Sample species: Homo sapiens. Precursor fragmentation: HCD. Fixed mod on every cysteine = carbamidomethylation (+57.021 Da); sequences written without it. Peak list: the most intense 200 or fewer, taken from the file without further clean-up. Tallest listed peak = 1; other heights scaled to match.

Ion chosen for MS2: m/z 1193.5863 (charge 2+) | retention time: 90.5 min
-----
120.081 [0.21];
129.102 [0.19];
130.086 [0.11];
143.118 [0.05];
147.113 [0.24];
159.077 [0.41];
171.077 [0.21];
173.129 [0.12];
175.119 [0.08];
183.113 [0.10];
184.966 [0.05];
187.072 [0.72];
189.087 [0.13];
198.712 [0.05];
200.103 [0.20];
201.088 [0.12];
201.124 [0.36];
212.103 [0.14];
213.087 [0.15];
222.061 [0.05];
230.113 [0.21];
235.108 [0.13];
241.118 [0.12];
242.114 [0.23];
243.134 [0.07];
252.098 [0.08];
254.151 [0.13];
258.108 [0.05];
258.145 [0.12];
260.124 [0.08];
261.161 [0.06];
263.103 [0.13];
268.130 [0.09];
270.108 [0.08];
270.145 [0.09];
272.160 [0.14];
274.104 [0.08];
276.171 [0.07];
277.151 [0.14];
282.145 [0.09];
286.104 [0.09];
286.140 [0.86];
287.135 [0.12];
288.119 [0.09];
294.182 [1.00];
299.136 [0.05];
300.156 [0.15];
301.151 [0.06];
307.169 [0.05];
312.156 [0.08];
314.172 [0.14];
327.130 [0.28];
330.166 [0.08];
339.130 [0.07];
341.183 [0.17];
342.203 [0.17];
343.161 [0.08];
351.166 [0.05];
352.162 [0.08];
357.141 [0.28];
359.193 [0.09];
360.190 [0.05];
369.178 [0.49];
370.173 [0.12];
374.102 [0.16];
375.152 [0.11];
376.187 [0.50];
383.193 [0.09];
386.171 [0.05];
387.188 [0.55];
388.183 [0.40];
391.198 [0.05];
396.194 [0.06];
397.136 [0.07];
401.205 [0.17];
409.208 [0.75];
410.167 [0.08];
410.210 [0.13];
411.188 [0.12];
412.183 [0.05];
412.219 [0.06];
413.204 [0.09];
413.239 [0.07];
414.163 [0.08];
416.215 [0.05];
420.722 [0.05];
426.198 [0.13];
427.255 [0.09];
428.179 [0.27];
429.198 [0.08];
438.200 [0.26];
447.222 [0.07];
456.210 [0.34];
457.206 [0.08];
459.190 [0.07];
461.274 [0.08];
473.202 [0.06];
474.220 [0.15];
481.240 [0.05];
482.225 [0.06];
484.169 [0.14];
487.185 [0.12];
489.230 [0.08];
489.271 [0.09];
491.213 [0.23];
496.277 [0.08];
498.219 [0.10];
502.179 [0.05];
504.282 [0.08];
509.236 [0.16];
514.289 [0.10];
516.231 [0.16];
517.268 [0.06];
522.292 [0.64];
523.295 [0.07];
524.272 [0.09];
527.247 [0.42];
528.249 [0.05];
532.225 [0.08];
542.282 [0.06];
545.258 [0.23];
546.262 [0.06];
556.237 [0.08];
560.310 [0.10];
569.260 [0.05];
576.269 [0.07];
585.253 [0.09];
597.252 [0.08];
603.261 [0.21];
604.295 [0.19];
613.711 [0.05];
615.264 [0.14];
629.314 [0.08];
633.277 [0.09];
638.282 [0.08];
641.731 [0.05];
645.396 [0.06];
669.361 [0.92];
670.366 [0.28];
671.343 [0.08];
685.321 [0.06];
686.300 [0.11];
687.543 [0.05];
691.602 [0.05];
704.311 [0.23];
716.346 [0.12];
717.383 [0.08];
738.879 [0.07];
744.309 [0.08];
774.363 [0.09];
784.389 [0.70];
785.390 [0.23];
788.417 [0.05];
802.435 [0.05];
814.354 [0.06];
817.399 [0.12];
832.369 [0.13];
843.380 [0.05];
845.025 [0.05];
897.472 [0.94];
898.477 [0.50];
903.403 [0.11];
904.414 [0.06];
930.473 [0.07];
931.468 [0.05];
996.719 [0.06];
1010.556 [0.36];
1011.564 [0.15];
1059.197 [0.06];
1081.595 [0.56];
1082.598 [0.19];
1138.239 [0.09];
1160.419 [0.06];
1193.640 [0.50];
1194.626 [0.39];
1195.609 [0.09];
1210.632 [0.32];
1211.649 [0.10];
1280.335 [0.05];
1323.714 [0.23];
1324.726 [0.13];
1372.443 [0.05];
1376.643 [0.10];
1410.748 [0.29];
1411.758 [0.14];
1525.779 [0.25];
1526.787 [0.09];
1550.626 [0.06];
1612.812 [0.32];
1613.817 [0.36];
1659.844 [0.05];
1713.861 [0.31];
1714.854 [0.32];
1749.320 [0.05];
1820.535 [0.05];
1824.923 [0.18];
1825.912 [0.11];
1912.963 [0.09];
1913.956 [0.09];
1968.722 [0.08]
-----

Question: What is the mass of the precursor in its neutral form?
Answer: Neutral mass: 2385.158 Da; formula: (m/z − 1.00728) × 2.

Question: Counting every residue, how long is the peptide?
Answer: It contains 22 residues.

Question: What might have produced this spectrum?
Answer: DAVTSAQTSDSLEAILDFLDFK
Confidence: very strong, 99%
Alternative assignments: none found

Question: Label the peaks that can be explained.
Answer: 120.081 -> immonium F; 129.102 -> y1-H2O; 130.086 -> y1-NH3; 147.113 -> y1; 159.077 -> a2; 171.077 -> int(TS-H2O); 173.129 -> int(VT-CO); 183.113 -> int(VT-H2O); 187.072 -> b2; 189.087 -> int(TS); 200.103 -> int(AQ); 201.088 -> int(EA); 201.124 -> int(VT); 212.103 -> int(QT-H2O); 230.113 -> int(QT); 235.108 -> int(DF-CO); 242.114 -> int(TSA-H2O); 243.134 -> int(LE); 254.151 -> int(AVT-H2O); 258.145 -> a3; 260.124 -> int(TSA); 261.161 -> int(FL); 263.103 -> int(DF); 268.130 -> b3-H2O; 272.160 -> int(AVT); 276.171 -> y2-H2O; 286.140 -> b3; 287.135 -> int(SAQ); 294.182 -> y2; 301.151 -> int(AQT); 312.156 -> int(SLE-H2O); 314.172 -> int(LEA); 330.166 -> int(SLE); 342.203 -> int(ILD); 359.193 -> a4; 369.178 -> b4-H2O; 376.187 -> int(LDF); 387.188 -> b4; 388.183 -> int(TSAQ); 391.198 -> y3-H2O; 401.205 -> int(SLEA); 409.208 -> y3; 410.210 -> y3 13C; 413.239 -> int(AILD); 427.255 -> int(LEAI); 456.210 -> b5-H2O; 474.220 -> b5; 489.271 -> int(ILDF); 491.213 -> int(DFLD); 504.282 -> y4-H2O; 522.292 -> y4; 523.295 -> y4 13C; 527.247 -> b6-H2O; 528.249 -> b6-H2O 13C; 545.258 -> b6; 546.262 -> b6 13C; 669.361 -> y5; 670.366 -> y5 13C; 774.363 -> b8; 784.389 -> y6; 785.390 -> y6 13C; 843.380 -> b9-H2O; 897.472 -> y7; 898.477 -> y7 13C; 1010.556 -> y8; 1011.564 -> y8 13C; 1081.595 -> y9; 1082.598 -> y9 13C; 1210.632 -> y10; 1323.714 -> y11; 1324.726 -> y11 13C; 1410.748 -> y12; 1411.758 -> y12 13C; 1525.779 -> y13; 1526.787 -> y13 13C; 1612.812 -> y14; 1613.817 -> y14 13C; 1713.861 -> y15; 1714.854 -> y15 13C; 1912.963 -> y17; 1913.956 -> y17 13C

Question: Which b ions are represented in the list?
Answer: b2, b3, b4, b5, b6 and b8.

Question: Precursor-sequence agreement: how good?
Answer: Using the theoretical m/z of 1193.5867, one obtains an error of -0.3 ppm.